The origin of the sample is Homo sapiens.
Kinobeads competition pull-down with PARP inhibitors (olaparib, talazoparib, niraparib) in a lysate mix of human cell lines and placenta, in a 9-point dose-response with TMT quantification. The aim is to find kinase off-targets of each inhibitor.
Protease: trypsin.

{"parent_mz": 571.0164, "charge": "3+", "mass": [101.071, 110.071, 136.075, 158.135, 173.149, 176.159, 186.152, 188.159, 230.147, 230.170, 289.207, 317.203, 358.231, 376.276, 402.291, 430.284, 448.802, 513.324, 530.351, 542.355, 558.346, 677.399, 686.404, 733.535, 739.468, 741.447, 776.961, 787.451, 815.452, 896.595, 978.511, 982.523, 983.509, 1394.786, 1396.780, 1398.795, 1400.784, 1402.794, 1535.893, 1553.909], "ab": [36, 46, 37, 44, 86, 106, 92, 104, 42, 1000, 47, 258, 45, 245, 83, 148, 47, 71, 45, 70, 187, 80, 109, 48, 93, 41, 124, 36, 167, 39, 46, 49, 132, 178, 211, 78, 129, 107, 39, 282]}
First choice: [+229.1629]-SLQQEYK[+229.1629]K[+229.1629]
Confidence in the match: 0.99
Formula: C69[13C]12H134N15[15N]3O21
Theoretical neutral mass: 1710.0285 Da
Explained intensity: 55%
Backbone bonds with an ion: 7 of 7
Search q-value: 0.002
Protein match: Focal adhesion kinase 1 (PTK2, Q05397)
Protein positions: 1011-1018
Protein's organism: Homo sapiens
Precursor neutral mass: 1710.027 Da
Order not shown by the fragments: none
Peak annotations: 376.276: y_1, 733.535: y_2, 896.595: y_3, 448.802: y_3²⁺, 513.324: y_4²⁺, 317.203: b_1, 430.284: b_2, 558.346: b_3, 686.404: b_4, 815.452: b_5, 978.511: b_6, 289.207: a_1, 402.291: a_2, 530.351: a_3, 787.451: a_5, 101.071: Imm-Q, 136.075: Imm-Y, 230.170: intact tag